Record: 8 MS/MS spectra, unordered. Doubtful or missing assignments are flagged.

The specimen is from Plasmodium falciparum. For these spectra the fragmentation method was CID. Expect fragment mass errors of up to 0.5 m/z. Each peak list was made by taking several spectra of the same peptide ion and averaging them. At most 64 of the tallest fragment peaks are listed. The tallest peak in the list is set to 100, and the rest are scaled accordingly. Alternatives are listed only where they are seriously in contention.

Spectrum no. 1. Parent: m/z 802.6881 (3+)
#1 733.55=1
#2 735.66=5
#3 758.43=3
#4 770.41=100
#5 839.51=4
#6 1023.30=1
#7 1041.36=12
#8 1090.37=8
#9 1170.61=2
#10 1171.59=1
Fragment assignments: no ion series assigned
Ranked matches: no peptide assigned

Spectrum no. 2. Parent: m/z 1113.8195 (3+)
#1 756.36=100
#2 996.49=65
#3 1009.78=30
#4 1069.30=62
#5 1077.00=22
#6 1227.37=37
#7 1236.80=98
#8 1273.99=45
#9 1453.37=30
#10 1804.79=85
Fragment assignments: 756.36 y6
Ranked matches:
- SPSDVKPLPS(ph)PDTDVPLSSVEIENPETS(ph)DQ, 0.10
- S(ph)PSDVKPLPSPDTDVPLSSVEIENPETS(ph)DQ, 0.10
- SPSDVKPLPS(ph)PDTDVPLSSVEIENPET(ph)SDQ, 0.05
- S(ph)PSDVKPLPSPDTDVPLSSVEIENPET(ph)SDQ, 0.05
Localization is not certain.

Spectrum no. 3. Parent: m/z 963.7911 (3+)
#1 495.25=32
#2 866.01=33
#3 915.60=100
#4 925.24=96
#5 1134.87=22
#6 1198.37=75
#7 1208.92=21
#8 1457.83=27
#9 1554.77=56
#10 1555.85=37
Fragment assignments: 1457.83 y12 | 1554.77 y13 +P | 1198.37 y21^2 | 495.25 b4 | 915.60 y8-H3PO4 | 1555.85 y13 iso1
Ranked matches:
- HEDIPNIASC(cam)VVPLSDESLKES(ph)LEK, 0.20
- HEDIPNIASC(cam)VVPLS(ph)DESLKESLEK, 0.20
- HEDIPNIASC(cam)VVPLSDES(ph)LKESLEK, 0.20
Localization is not certain.

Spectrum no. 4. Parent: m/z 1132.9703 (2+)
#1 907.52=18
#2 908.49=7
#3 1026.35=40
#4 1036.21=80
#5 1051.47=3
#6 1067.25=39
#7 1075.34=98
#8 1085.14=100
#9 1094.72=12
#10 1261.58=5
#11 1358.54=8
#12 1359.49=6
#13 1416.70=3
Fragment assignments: 1358.54 y11 | 907.52 b8 | 908.49 b8 iso1 | 1359.49 y11 iso1
Ranked matches:
- NNALHKNDSNNLS(ph)FS(ph)SSQK, 0.05
- NNALHKNDSNNLS(ph)FSSS(ph)QK, 0.05
- NNALHKNDSNNLS(ph)FSS(ph)SQK, 0.05
- NNALHKNDSNNLSFS(ph)SS(ph)QK, 0.05
Localization is not certain.

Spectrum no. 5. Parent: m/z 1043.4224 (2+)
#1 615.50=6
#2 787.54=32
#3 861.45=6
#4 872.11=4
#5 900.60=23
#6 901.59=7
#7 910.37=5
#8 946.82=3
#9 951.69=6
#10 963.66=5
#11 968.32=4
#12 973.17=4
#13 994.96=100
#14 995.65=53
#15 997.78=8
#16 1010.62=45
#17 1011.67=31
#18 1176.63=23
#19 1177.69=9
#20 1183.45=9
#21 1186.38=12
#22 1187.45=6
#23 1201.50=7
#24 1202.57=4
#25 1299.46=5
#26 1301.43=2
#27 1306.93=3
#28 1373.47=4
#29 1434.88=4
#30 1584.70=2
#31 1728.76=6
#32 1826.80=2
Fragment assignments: 615.50 y5 | 787.54 y7 +GD | 900.60 y8 +I | 1176.63 y10 +FE | 1434.88 y12 +EE | 910.37 b7 | 1186.38 b9 +FE | 1299.46 b10 +I | 1584.70 b13 +GDI | 1826.80 b15 +LE | 1201.50 b10-H3PO4 | 1373.47 b12-H3PO4 | 1728.76 b15-H3PO4 | 901.59 y8 iso1 | 1177.69 y10 iso1 | 1187.45 b9 iso1 | 1202.57 b10-H3PO4 iso1
Ranked matches:
- MT(ph)GS(ph)DEEFEIGDILEIK, 0.90
Modifications: phosphorylation on T2 and phosphorylation on S4
Matched intensity: 36%
Residues the ladder does not order: M1-D5, F8-E9, G11-D12, L14-E15, I16-K17

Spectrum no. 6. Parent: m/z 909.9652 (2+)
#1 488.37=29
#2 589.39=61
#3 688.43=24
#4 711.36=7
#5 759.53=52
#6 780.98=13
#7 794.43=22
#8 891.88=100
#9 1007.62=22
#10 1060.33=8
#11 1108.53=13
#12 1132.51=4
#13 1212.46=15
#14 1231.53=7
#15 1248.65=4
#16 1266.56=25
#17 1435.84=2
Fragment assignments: 488.37 y4 | 589.39 y5 +T | 688.43 y6 +V | 759.53 y7 +A | 1007.62 y9 +TF | 1108.53 y10 +T | 1266.56 y12 +GT | 711.36 b7 | 1060.33 b10 +TTF | 1248.65 y12-H2O | 780.98 y15-H2O^2 | 794.43 b8-H2O | 1212.46 b12-H2O
Ranked matches:
- Q(pyro)EPSQGTTTFAVTSILR, 0.90
Modifications: cyclisation to pyroglutamate on Q1
Matched intensity: 72%
Residues the ladder does not order: Q1-Q5, G6-T7, T9-F10, S14-R17

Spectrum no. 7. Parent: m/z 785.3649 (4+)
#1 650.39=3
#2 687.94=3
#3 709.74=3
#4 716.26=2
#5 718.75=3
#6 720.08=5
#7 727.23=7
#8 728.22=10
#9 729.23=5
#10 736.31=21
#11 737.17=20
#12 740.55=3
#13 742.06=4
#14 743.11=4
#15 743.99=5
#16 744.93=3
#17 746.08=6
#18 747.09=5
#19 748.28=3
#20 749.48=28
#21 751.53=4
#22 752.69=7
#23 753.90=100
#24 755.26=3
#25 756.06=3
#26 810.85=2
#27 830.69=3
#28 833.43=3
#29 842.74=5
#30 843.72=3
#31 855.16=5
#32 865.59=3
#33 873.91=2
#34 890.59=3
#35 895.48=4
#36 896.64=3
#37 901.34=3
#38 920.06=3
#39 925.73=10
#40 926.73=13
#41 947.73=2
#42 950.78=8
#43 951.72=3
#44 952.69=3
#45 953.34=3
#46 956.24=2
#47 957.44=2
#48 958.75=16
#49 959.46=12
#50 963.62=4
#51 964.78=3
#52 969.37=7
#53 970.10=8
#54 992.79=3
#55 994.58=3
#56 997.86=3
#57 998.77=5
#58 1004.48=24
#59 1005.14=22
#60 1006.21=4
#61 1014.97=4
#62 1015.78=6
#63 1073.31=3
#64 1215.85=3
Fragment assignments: 650.39 y6 | 994.58 y9 +ESK | 925.73 y25^3 | 958.75 y26^3 +V | 1004.48 y27^3 +H | 895.48 b8 | 728.22 b13^2 | 749.48 b7-NH3 | 896.64 b8 iso1
Ranked matches:
- KHVNVMGESKETDESKETDESKETGESK, 0.99
Modifications: none
Matched intensity: 21%
Residues the ladder does not order: N4-E8, S9-D13, E14-D19, E20-K22, E23-K28

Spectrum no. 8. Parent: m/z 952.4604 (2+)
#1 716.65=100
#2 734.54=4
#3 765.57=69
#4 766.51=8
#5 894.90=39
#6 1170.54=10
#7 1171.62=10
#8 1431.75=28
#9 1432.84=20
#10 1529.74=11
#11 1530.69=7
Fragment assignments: 1170.54 y9 | 1529.74 y12 +PYV | 765.57 y12^2 | 734.54 b6 | 1431.75 y12-H3PO4 | 1530.69 y12 iso1
Ranked matches:
- NFLPYVS(ph)DNKNMILR, 0.90
Modifications: phosphorylation on S7
Matched intensity: 42%
Residues the ladder does not order: N1-L3, P4-V6, S7-R15